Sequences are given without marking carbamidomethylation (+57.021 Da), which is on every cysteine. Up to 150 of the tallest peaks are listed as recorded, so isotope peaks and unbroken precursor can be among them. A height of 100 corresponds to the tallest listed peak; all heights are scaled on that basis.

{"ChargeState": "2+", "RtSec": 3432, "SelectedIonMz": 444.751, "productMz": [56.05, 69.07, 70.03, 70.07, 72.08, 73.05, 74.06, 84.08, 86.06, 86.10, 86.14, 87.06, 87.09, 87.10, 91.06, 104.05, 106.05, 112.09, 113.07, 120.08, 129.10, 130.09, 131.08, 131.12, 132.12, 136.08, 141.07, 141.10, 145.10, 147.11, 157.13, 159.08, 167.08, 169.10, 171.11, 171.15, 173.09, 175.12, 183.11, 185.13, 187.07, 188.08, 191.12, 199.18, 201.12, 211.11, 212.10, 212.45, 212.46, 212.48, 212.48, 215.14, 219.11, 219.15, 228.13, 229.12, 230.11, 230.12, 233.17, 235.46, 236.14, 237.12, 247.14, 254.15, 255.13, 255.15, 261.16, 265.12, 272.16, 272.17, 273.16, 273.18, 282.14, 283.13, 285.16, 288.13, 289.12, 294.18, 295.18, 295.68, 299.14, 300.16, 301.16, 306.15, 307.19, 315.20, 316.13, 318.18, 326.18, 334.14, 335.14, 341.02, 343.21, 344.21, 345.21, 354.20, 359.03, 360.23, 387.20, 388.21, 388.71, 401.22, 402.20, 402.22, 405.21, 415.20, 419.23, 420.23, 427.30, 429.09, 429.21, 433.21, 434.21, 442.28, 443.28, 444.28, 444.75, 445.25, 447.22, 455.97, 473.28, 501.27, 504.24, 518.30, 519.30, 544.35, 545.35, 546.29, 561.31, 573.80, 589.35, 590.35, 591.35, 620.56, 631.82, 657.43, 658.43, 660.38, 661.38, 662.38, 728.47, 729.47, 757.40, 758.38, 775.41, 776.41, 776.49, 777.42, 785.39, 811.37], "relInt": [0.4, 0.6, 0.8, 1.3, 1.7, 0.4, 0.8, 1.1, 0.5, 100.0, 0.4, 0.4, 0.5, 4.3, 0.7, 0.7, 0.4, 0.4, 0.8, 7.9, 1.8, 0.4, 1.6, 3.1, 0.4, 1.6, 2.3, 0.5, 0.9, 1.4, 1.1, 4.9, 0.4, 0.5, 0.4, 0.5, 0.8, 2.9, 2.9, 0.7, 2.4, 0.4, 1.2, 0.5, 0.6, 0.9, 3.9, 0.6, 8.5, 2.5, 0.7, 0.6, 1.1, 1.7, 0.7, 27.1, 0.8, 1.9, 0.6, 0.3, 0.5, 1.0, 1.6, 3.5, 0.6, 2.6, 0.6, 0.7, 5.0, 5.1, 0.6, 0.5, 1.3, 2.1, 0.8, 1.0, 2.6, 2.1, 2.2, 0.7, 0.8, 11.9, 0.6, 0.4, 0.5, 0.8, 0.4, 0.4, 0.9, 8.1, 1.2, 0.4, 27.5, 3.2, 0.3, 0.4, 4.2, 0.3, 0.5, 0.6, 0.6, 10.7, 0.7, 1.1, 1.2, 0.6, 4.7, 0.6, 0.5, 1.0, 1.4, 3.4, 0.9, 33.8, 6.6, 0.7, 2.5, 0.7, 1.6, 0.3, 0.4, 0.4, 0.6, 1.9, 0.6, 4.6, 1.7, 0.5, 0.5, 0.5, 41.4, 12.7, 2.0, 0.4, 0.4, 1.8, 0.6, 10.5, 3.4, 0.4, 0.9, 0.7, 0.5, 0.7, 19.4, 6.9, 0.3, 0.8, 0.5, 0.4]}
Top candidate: LN(deam)AFVAPR
Chance of being right: 0.99
Close rivals: n/a
Modifications: deamidation on N2 | Molecular formula: C41H65N11O11 | Monoisotopic mass: 887.4865 Da | Share of listed intensity explained: 79% | Bond coverage: 7 of 7 | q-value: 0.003 | Protein match: S-methyl-5'-thioadenosine phosphorylase (CNAG_00165, J9VDD8) | Precursor neutral mass: 887.487 Da | Order not fixed by the main ion series: none
Assignments: 175.12 is y1, 272.17 is y2, 343.21 is y3, 442.28 is y4, 589.35 is y5, 295.18 is y5^2, 660.38 is y6, 775.41 is y7, 388.21 is y7^2, 229.12 is b2, 300.16 is b3, 447.22 is b4, 546.29 is b5, 255.15 is y2-NH3, 326.18 is y3-NH3, 758.38 is y7-NH3, 211.11 is b2-H2O, 282.14 is b3-H2O, 283.13 is b3-NH3, 429.21 is b4-H2O, 201.12 is a2, 272.16 is a3, 419.23 is a4, 518.30 is a5, 444.75 is p^2, 141.10 is internal AP-CO, 159.08 is internal N(deam)A-CO, 169.10 is internal AP, 171.11 is internal VA, 187.07 is internal N(deam)A, 191.12 is internal AF-CO, 219.11 is internal AF, 219.15 is internal FV-CO, 247.14 is internal FV, 318.18 is internal AFV, 334.14 is internal N(deam)AF, 433.21 is internal N(deam)AFV, 70.07 is immonium P, 72.08 is immonium V, 86.10 is immonium L/I, 112.09 is immonium R-NH3, 120.08 is immonium F, 188.08 is internal N(deam)A+i, 230.12 is b2+i, 273.16 is a3+i, 273.18 is y2+i, 295.68 is y5^2+i, 301.16 is b3+i, 335.14 is internal N(deam)AF+i, 344.21 is y3+i, 345.21 is y3+2i, 420.23 is a4+i, 434.21 is internal N(deam)AFV+i, 443.28 is y4+i, 444.28 is y4+2i, 445.25 is p^2+i, 519.30 is a5+i, 590.35 is y5+i, 591.35 is y5+2i, 661.38 is y6+i, 662.38 is y6+2i, 776.41 is y7+i, 777.42 is y7+2i

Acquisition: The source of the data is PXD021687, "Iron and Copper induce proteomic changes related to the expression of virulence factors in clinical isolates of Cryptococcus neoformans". Sample: Cryptococcus neoformans VNI. Digestion was done with trypsin. Instrument: Q Exactive HF.